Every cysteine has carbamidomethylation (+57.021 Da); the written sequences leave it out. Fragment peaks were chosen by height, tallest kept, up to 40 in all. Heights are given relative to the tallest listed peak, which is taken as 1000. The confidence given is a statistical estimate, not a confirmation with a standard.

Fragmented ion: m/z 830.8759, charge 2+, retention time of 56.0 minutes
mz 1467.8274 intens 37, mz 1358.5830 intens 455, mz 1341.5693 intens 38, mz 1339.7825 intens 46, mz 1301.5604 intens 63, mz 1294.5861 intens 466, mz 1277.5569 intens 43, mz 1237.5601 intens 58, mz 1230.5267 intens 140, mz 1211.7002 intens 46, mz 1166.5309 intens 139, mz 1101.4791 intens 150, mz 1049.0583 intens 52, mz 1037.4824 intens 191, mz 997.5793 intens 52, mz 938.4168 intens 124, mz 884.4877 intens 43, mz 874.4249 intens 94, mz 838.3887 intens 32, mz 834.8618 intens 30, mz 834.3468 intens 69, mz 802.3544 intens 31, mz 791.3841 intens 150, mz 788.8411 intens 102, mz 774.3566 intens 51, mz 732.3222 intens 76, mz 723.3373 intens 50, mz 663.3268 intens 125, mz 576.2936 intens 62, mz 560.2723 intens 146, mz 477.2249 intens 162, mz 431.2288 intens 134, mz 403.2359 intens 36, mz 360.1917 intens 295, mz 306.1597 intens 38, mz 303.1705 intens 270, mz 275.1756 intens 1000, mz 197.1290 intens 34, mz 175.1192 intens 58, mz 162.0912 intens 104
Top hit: (+26)-YLGAEYM(ox)QSVGNMR, probability 85%
Modified residues: an acetaldehyde adduct on the N-terminus and oxidation on M7; Calculated monoisotopic mass: 1659.7385 Da; Mass error: -0.8 ppm; Explained intensity: 87%; Bond coverage: 11 of 13; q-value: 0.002; Order not fixed by the main ion series: Y1-L2, G11-N12
Fragment annotation: {"y1+": 175.12, "y2+": 306.16, "y4+": 477.22, "y5+": 576.29, "y6+": 663.33, "y7+": 791.38, "y8+": 938.42, "y9+": 1101.48, "y10+": 1230.53, "y11+": 1301.56, "y12+": 1358.58, "b2+": 303.17, "b3+": 360.19, "b4+": 431.23, "b5+": 560.27, "b6+": 723.34, "y7-NH3+": 774.36, "y8-CH4SO+": 874.42, "y9-CH4SO+": 1037.48, "y10-CH4SO+": 1166.53, "y11-CH4SO+": 1237.56, "y12-CH4SO+": 1294.59, "y12-NH3+": 1341.57, "a1+": 162.09, "a2+": 275.18, "a4+": 403.24}

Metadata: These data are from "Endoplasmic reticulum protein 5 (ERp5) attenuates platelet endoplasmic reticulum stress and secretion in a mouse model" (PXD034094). The biological source of the sample is Mus musculus. Sample conditions: genotype: wild type; material: platelet releasate; treatment: thrombin 0.5 U/ml; time: 5 min; sex: male. Peptides were produced with trypsin as the protease. Setup: Q Exactive HF, HCD.